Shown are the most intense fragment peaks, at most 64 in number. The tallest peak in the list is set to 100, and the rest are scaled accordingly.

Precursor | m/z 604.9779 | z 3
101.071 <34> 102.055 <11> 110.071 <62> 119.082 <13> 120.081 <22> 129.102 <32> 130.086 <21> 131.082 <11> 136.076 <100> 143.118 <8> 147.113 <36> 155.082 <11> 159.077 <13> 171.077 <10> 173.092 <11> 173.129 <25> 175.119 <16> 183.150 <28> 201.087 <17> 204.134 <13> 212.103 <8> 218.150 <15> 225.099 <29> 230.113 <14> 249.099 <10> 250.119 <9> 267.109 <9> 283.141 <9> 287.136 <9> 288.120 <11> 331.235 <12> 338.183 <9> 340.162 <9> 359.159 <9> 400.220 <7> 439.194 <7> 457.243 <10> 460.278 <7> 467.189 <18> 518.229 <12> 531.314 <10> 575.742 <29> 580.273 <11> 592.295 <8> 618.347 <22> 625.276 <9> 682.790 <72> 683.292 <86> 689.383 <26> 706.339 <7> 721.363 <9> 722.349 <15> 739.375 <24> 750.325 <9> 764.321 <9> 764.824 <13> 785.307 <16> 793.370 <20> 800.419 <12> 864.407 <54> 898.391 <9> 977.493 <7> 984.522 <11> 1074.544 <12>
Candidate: TQGLGPANPIASNSTAEGK, probability 0.99
Chemical formula: C75H125N23O29
Theoretical neutral mass: 1811.9014 Da
Precursor mass error: +5.8 ppm
Matched intensity: 31%
Backbone bonds with an ion: 12 of 18
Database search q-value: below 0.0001
Fragment annotation:
y9: 864.407
y1: 147.113
imm Q: 101.071
y1-H2O: 129.102
b8: 739.375
y1-NH3: 130.086
y8: 793.370
b8-NH3: 722.349
b2: 230.113
y2: 204.134
y11: 1074.544
imm E: 102.055
b5: 457.243
int(GPAN): 340.162
b8-H2O: 721.363
b3: 287.136
int(TAEG): 359.159
int(PAN): 283.141
y6: 592.295
b2-H2O: 212.103
y7: 706.339
y10: 977.493
b4: 400.220

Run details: Protein digestion was performed with trypsin. Fragmented using HCD.